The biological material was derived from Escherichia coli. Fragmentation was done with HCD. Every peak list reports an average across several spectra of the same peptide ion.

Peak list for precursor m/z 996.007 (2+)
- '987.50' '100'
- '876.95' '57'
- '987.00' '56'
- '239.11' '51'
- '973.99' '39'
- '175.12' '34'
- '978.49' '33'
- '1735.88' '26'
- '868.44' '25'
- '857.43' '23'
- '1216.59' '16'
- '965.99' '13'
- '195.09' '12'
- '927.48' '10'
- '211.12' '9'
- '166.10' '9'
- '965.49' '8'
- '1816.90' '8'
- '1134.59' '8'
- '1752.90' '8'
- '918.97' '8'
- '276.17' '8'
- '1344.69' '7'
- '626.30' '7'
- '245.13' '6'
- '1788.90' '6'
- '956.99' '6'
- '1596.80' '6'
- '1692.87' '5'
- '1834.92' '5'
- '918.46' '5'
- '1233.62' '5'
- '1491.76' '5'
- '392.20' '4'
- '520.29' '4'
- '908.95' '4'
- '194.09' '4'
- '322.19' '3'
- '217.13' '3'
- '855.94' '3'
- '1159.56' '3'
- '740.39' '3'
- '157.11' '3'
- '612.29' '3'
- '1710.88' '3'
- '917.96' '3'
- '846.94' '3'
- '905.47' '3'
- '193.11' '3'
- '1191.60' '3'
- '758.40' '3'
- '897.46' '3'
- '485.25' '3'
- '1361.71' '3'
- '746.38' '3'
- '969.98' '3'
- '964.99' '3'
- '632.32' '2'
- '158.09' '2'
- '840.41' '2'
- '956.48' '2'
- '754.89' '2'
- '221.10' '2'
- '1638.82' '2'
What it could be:
- HTPFFKGYRPQFYFR (99%)
Share of listed intensity explained: 79%
Identified fragments:
  157.11 y1-H2O
  158.09 y1-NH3
  175.12 y1
  211.12 a2
  217.13 PF-CO internal
  221.10 b2-H2O
  239.11 b2
  245.13 PF internal
  276.17 FK internal
  322.19 y2
  392.20 PFF internal
  485.25 y3
  520.29 PFFK internal
  612.29 b5-H2O
  632.32 y4
  740.39 b6-H2O
  746.38 y11-NH3²⁺
  754.89 y11²⁺
  758.40 b6
  840.41 y6-NH3
  857.43 y6
  868.44 y13-NH3²⁺
  876.95 y13²⁺
  908.95 b14²⁺
  918.97 y14-NH3²⁺
  927.48 y14²⁺
  978.49 b8
  987.00 p-H2O²⁺
  987.50 p-NH3²⁺
  1134.59 b9
  1159.56 y8-NH3
  1216.59 y9-NH3
  1233.62 y9
  1344.69 y10-NH3
  1361.71 y10
  1491.76 y11-NH3
  1638.82 y12-NH3
  1735.88 y13-NH3
  1752.90 y13
  1788.90 a14
  1816.90 b14